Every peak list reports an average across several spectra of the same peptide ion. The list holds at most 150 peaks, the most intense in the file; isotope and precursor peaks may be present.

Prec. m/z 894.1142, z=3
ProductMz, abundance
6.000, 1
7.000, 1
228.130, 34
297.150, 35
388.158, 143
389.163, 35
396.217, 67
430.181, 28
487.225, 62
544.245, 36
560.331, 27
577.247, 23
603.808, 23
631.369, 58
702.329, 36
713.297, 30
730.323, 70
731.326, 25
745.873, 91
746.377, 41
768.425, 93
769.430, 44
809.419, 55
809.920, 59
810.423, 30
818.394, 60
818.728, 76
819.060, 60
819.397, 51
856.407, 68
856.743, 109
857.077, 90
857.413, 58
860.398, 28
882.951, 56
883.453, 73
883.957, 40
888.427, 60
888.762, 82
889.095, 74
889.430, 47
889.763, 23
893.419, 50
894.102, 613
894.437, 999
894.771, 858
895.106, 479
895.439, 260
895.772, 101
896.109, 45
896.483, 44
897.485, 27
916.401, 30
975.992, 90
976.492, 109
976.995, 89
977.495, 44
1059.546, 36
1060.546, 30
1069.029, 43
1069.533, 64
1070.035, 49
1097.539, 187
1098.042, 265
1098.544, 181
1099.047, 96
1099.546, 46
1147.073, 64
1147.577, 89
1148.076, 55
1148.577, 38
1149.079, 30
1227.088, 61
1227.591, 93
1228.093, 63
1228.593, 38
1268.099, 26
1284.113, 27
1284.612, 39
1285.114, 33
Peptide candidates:
#1 INC[Carbamidomethyl]VGWWFKPWFYQHAQTALK, 99%
Mods: carbamidomethylation on C3
Elemental formula: C131H178N32O28S
Matched intensity: 89%
Bonds covered: 14 of 20
Residues whose order the peaks leave open: K9-W11, Q17-K21
Assignments: 228.130 b2+, 388.158 b3+, 389.163 b3+ 13C, 430.181 internal-GWW, 487.225 b4+, 544.245 b5+, 560.331 y5+, 577.247 internal-GWWF, 603.808 y10++, 631.369 y6+, 702.329 a6+, 713.297 b6-NH3+, 730.323 b6+, 731.326 b6+ 13C, 768.425 y7+, 769.430 y7+ 13C, 809.419 y13++, 809.920 y13++ 13C, 810.423 y13++ 13C2, 818.394 y19+++, 818.728 y19+++ 13C, 819.060 y19+++ 13C2, 819.397 y19+++ 13C3, 856.407 y20+++, 856.743 y20+++ 13C, 857.077 y20+++ 13C2, 857.413 y20+++ 13C3, 882.951 y14++, 883.453 y14++ 13C, 883.957 y14++ 13C2, 888.427 precursor-NH3+++, 888.762 precursor-NH3+++ 13C, 889.095 precursor-NH3+++ 13C2, 889.430 precursor-NH3+++ 13C3, 894.102 precursor+++, 894.437 precursor+++ 13C, 894.771 precursor+++ 13C2, 895.106 precursor+++ 13C3, 896.483 y8+, 897.485 y8+ 13C, 916.401 b7+, 975.992 y15++, 976.492 y15++ 13C, 976.995 y15++ 13C2, 977.495 y15++ 13C3, 1059.546 y9+, 1060.546 y9+ 13C, 1069.029 y16++, 1069.533 y16++ 13C, 1070.035 y16++ 13C2, 1097.539 y17++, 1098.042 y17++ 13C, 1098.544 y17++ 13C2, 1099.047 y17++ 13C3, 1147.073 y18++, 1147.577 y18++ 13C, 1148.076 y18++ 13C2, 1148.577 y18++ 13C3, 1227.088 y19++, 1227.591 y19++ 13C, 1228.093 y19++ 13C2, 1228.593 y19++ 13C3, 1284.113 y20++, 1284.612 y20++ 13C, 1285.114 y20++ 13C2

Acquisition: Sample species: Zea mays. The fragmentation method was CID.